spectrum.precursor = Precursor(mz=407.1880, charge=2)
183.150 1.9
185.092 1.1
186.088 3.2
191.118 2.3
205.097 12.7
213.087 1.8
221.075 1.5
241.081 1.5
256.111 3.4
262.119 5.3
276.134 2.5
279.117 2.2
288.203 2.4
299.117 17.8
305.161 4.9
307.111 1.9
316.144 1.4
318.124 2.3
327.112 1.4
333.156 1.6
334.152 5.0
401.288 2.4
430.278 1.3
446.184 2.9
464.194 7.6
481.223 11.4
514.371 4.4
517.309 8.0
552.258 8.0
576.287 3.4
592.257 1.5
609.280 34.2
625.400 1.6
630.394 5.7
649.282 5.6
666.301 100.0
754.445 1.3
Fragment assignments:
b2	205.097
b3	262.119
y4	552.258
y5-NH3	592.257
y5	609.280
y6	666.301
Candidate: FGGPLER plus a potassium ion in place of a proton (+37.956 Da), site not determined
Match probability: 75%
Next best: something unlisted, probability 25%
Neutral mass: 812.361 Da

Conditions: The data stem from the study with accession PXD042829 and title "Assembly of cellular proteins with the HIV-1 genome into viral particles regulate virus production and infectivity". Organism(s): Homo sapiens. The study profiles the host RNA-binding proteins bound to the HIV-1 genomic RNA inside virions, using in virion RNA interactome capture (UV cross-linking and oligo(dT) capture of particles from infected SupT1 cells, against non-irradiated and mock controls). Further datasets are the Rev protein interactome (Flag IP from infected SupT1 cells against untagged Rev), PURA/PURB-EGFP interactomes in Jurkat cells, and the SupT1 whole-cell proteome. Sample details: strain: Jurkat Flp-In T-REx; material: GFP-trap immunoprecipitate from cell lysate. The digesting enzyme was trypsin. Data acquired on Q Exactive. Fragment m/z values are singly charged equivalents where a charge could be assigned, and as recorded otherwise.